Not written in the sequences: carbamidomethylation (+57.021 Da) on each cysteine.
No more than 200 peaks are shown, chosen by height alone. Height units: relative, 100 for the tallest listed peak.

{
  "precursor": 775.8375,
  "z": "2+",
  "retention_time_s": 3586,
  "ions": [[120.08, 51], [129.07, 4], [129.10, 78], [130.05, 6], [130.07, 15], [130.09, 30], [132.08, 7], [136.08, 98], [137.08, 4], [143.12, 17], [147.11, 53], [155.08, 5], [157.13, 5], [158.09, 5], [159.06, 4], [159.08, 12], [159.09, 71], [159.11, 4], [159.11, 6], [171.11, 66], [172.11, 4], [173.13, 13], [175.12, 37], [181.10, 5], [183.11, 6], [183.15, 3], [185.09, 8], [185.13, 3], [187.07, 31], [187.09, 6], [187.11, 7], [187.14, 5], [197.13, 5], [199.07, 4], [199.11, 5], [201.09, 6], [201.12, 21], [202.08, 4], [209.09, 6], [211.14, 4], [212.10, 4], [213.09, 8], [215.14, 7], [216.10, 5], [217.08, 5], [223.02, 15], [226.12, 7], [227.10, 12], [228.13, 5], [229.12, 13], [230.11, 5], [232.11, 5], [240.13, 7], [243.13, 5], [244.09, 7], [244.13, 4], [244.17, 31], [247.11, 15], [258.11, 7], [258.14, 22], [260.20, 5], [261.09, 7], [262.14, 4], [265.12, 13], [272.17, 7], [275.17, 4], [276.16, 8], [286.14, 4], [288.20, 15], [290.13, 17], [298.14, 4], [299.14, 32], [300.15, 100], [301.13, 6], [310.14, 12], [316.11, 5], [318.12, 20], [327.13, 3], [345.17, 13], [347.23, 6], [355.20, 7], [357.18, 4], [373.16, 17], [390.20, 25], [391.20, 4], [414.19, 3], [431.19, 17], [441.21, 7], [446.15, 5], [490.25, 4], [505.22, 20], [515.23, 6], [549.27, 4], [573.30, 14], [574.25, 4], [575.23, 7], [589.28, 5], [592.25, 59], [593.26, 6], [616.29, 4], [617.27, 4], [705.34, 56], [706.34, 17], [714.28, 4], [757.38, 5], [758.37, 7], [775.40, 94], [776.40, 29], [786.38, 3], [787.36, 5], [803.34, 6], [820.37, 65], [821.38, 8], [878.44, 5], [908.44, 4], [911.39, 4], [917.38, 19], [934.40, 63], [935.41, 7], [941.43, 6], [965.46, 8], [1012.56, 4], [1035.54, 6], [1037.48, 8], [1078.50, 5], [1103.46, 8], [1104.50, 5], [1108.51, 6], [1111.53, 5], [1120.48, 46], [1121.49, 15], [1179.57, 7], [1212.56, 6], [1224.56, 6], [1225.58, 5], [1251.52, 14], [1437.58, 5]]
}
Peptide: LGEMWNN[+0.9840]LSDNEK
Certainty: 0.99
PTMs: deamidation on N7
Calculated mass: 1549.6719 Da
Mass error: -7.4 ppm
Matched intensity: 53%
Bonds covered: 12 of 12
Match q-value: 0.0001
Protein: High mobility group protein B3 (Hmgb3, O54879)
Measured neutral mass: 1549.660 Da
Peak labels:
129.10  y1-H2O
130.09  y1-NH3
143.12  a2
147.11  y1
159.08  internal GE-CO
159.09  immonium W
171.11  b2
172.11  b2 iso1
173.13  internal LS-CO
183.11  internal LS-H2O
187.07  internal GE
201.12  internal LS
216.10  internal NE-CO
229.12  internal N[+0.9840]L
244.09  internal NE
258.14  y2-H2O
261.09  internal EM
276.16  y2
300.15  b3
301.13  internal WN
390.20  y3
431.19  b4
446.15  internal SDNE
505.22  y4
574.25  y5-H2O
575.23  y5-NH3
589.28  a5
592.25  y5
593.26  y5 iso1
617.27  b5
705.34  y6
706.34  y6 iso1
714.28  b6-NH3
803.34  y7-NH3
820.37  y7
917.38  y8-NH3
934.40  y8
935.41  y8 iso1
941.43  b8-H2O
1103.46  y9-NH3
1120.48  y9
1121.49  y9 iso1
1251.52  y10
1437.58  y12

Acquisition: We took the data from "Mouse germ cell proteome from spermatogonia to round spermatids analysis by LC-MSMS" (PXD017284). The sample material stems from Mus musculus. Sample conditions: material: male germ cells; fraction: fraction 1. The protein sample was treated with trypsin for digestion. Data were collected with HCD fragmentation on Q Exactive HF.